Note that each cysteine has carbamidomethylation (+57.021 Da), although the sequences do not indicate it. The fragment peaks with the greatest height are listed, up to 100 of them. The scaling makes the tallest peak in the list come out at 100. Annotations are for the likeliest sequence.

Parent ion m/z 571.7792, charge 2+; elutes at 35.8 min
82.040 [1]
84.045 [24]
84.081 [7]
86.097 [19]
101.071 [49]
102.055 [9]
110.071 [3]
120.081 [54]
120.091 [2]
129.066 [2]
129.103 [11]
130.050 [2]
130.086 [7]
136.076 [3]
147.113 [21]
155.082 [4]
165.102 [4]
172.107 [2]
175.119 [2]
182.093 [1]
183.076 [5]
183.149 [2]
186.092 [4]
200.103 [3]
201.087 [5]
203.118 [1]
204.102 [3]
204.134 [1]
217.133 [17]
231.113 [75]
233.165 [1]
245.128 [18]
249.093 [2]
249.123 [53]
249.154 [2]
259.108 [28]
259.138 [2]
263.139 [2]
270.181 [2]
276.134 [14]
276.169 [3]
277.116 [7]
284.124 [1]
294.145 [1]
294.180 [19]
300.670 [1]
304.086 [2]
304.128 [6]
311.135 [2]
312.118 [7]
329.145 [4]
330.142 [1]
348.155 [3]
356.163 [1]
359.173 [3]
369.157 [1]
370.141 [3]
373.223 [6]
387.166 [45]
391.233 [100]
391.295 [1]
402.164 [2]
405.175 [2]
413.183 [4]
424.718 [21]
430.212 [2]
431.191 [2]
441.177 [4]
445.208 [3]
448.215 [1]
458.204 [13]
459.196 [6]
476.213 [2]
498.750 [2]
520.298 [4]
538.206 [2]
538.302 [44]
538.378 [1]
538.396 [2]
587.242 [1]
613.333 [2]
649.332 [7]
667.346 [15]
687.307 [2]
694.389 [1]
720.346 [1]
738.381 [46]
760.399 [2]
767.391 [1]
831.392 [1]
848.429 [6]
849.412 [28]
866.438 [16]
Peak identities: 147.11 [y1 +K] | 294.18 [y2 +F] | 391.23 [y3 +P] | 538.30 [y4 +F] | 667.35 [y5 +E] | 738.38 [y6 +A] | 866.44 [y7 +Q] | 277.12 [b2 +EF] | 405.18 [b3 +Q] | 476.21 [b4 +A] | 129.10 [y1-H2O] | 130.09 [y1-NH3] | 276.17 [y2-H2O] | 373.22 [y3-H2O] | 649.33 [y5-H2O] | 848.43 [y7-H2O] | 849.41 [y7-NH3] | 424.72 [y7-H2O 2+] | 259.11 [b2-H2O] | 387.17 [b3-H2O] | 458.20 [b4-H2O] | 587.24 [b5-H2O] | 102.06 [a1] | 249.12 [a2] | 448.22 [a4] | 172.11 [internal-QA-CO] | 183.08 [internal-AE-H2O] | 200.10 [internal-QA] | 201.09 [internal-AE] | 217.13 [internal-FP-CO] | 245.13 [internal-FP] | 276.13 [internal-FQ] | 311.14 [internal-QAE-H2O] | 329.15 [internal-QAE] | 330.14 [internal-AEF-H2O] | 348.16 [internal-AEF] | 445.21 [internal-AEFP] | 84.05 [immonium E-H2O] | 84.08 [immonium K-NH3] | 101.07 [immonium Q] | 120.08 [immonium F]
Assignment: EFQAEFPFK
Reliability: 99%
PTMs: none | Precursor error: -0.5 ppm | Explained intensity: 77% | Bond coverage: 7 of 8 | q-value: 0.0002 | Precursor neutral mass: 1141.544 Da | Order not fixed by the main ion series: E1-F2

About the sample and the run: Sample origin: Pocillopora acuta. Pools of 10 larvae extracted with TFA and neutralised with Tris, reduced (TCEP), alkylated (chloroacetamide), trypsin-digested and C18-desalted. NanoLC on CSH C18 with a 45 min gradient, Q Exactive HF, positive ESI, Top20 DDA. Conditions of this sample: material: whole larvae (pool of 10); time: stage 4 settler. Peptides were generated by digestion with trypsin. MS2 spectra: HCD, acquired on Q Exactive HF.